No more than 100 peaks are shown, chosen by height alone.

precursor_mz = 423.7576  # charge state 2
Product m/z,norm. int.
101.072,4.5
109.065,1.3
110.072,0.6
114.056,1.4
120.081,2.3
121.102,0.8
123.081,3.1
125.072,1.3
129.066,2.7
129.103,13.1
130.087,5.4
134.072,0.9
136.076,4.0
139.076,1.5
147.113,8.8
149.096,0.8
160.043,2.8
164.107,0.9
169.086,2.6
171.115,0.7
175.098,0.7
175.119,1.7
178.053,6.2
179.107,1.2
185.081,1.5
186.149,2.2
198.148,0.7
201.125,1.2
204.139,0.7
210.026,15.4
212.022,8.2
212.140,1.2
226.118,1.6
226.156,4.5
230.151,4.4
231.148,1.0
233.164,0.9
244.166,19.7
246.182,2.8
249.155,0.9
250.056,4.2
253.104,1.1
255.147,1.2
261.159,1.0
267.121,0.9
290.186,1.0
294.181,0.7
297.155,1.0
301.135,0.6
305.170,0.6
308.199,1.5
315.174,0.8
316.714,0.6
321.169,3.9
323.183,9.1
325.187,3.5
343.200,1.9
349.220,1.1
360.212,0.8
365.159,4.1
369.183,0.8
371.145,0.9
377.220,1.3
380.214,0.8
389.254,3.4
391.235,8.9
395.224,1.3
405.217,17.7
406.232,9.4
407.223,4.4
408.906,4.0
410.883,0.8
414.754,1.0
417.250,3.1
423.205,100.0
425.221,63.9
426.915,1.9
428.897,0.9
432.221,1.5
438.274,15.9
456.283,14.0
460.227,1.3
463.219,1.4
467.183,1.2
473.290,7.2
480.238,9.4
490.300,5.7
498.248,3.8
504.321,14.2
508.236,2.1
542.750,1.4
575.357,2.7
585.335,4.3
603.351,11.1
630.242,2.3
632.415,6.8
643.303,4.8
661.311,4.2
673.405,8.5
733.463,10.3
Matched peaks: [(147.113, "y1 +K"), (244.166, "y2 +P"), (391.235, "y3 +F"), (504.321, "y4 +L"), (632.415, "y5 +K"), (316.714, "y5^2+"), (733.463, "y6 +T"), (114.056, "b1 +(+42.01)-A"), (343.200, "b3 +TK"), (456.283, "b4 +L"), (603.351, "b5 +F"), (129.103, "y1-18"), (130.087, "y1-17"), (226.156, "y2-18"), (308.199, "y5-17^2+"), (325.187, "b3-18"), (438.274, "b4-18"), (585.335, "b5-18"), (575.357, "a5"), (414.754, "precursor-18^2+"), (389.254, "internal KLF"), (120.081, "Imm-F")]
Call: (+42.01)-ATKLFPK (99%)
Modified residues: acetylation on the N-terminus | Formula: C41H67N9O10 | Precursor error: -0.5 ppm | Intensity explained: 29% | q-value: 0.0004 | Taxon: Chlamydomonas reinhardtii | Neutral mass: 845.501 Da | Order taken from the database: none

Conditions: The analysed material came from Chlamydomonas reinhardtii. The sample: material: isolated lipid droplets; treatment: nitrogen starvation; genotype: wild type. Protease: trypsin. The instrument used was Q Exactive HF.